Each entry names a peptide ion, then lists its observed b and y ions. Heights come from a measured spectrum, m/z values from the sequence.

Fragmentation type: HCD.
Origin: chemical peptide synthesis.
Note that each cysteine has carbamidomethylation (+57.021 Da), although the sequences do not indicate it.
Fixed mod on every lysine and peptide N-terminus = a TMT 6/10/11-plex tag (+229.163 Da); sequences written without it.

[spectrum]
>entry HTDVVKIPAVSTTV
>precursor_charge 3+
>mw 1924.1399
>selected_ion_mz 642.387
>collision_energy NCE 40
m/z|norm. int.|Ion
110.071|1|imm(H)
118.086|5|y1
219.134|22|y2
292.156|16|b3++
320.182|1|y3
341.690|9|b4++
367.229|13|b1
391.224|3|b5++
468.277|4|b2
569.853|100|b6++
583.304|26|b3
626.395|67|b7++
674.921|7|b8++
682.372|13|b4
710.440|37|b9++
759.974|11|b10++
781.441|6|b5
803.490|4|b11++
1138.698|2|b6

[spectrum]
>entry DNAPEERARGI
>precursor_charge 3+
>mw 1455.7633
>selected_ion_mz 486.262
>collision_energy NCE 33
m/z|norm. int.|Ion
189.123|2|y2
286.685|12|y5++
345.197|12|b1
351.206|100|y6++
415.728|1|y7++
416.262|6|y4
459.240|26|b2
464.254|5|y8++
499.773|4|y9++
521.262|3|b7++
530.277|40|b3
556.794|24|y10++
627.330|2|b4
756.373|31|b5
885.415|2|b6

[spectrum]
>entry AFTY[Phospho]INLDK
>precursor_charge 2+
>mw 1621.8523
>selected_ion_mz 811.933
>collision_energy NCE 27
m/z|norm. int.|Ion
301.207|40|b1
376.276|100|y1
448.276|24|b2
491.303|16|y2
549.323|9|b3
604.387|7|y3
718.430|15|y4
792.353|8|b4
831.514|7|y5
905.437|8|b5
1019.480|6|b6
1074.543|5|y6
1132.564|5|b7
1175.591|10|y7
1247.591|39|b8
1322.660|12|y8

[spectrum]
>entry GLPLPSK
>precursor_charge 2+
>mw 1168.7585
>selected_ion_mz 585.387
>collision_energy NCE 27
m/z|norm. int.|Ion
287.192|14|b1
376.276|6|y1
385.752|1|y5++
400.276|100|b2
442.294|2|y6++
463.308|2|y2
497.328|3|b3
560.361|52|y3
610.413|28|b4
673.445|5|y4
770.497|74|y5
794.497|2|b6
883.581|4|y6

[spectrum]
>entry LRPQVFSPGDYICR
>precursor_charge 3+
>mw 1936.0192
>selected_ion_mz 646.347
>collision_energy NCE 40
m/z|norm. int.|Ion
175.119|45|y1
250.181|5|b2++
298.708|5|b3++
335.150|11|y2
343.254|11|b1
362.737|12|b4++
412.271|8|b5++
440.703|11|y7++
448.234|7|y3
485.805|11|b6++
499.355|6|b2
529.321|21|b7++
596.408|13|b3
606.359|8|b9++
611.297|66|y4
663.872|100|b10++
724.467|6|b4
726.324|8|y5
745.404|11|b11++
783.345|27|y6
801.946|1|b12++
823.535|6|b5
880.398|48|y7
881.961|3|b13++
967.430|23|y8
970.604|6|b6
1057.636|8|b7
1114.499|20|y9
1213.567|4|y10
1326.737|15|b10
1341.626|1|y11
1438.678|8|y12
1489.800|2|b11

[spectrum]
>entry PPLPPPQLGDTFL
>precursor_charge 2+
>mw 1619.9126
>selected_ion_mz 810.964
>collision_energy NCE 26
m/z|norm. int.|Ion
279.170|11|y2
380.218|2|y3
537.360|100|b3
634.413|10|b4
665.350|4|y6
731.465|2|b5
890.462|3|y8
956.577|27|b7
987.515|3|y9
1069.661|14|b8
1084.567|22|y10
1126.682|5|b9
1241.709|4|b10
1342.757|4|b11

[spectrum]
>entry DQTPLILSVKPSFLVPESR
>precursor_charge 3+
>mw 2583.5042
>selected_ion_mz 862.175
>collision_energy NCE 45
m/z|norm. int.|Ion
175.119|50|y1
262.151|91|y2
345.197|100|b1
391.194|2|y3
473.256|86|b2
488.246|51|y4
574.303|96|b3
587.315|12|y5
671.356|10|b4
694.909|5|y10++
700.399|10|y6
744.443|5|y11++
777.487|12|b10++
784.440|81|b5
787.959|2|y12++
844.501|2|y13++
869.529|17|b12++
897.524|36|b6
934.499|8|y8
1010.608|14|b7
1031.552|52|y9
1097.640|9|b8
1196.709|3|b9
1388.810|4|y10
1487.878|3|y11
1574.910|5|y12
1687.994|3|y13

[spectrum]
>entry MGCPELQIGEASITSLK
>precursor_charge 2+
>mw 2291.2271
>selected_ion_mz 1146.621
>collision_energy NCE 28
m/z|norm. int.|Ion
361.211|34|b1
376.276|95|y1
489.360|24|y2
576.392|44|y3
578.263|100|b3
677.440|54|y4
790.524|22|y5
804.358|47|b5
857.993|26|y14++
877.556|22|y6
917.442|48|b6
948.593|58|y7
1045.501|60|b7
1134.657|93|y9
1158.585|73|b8
1247.741|32|y10
1344.649|26|b10
1375.799|44|y11
1415.686|24|b11
1488.883|40|y12
1714.979|37|y14
1716.850|16|b14

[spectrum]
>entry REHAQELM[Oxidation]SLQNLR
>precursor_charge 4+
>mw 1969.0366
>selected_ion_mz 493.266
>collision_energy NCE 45
m/z|norm. int.|Ion
175.119|28|y1
193.639|1|b1++
258.161|3|b2++
284.494|3|b5+++
288.203|6|y2
326.690|16|b3++
327.509|3|b6+++
362.209|19|b4++
386.271|4|b1
402.246|14|y3
426.238|59|b5++
490.759|100|b6++
515.314|4|b2
530.305|40|y4
547.301|23|b7++
620.819|4|b8++
643.389|7|y5
652.373|4|b3
723.410|6|b4
730.421|11|y6
851.469|3|b5
980.511|6|b6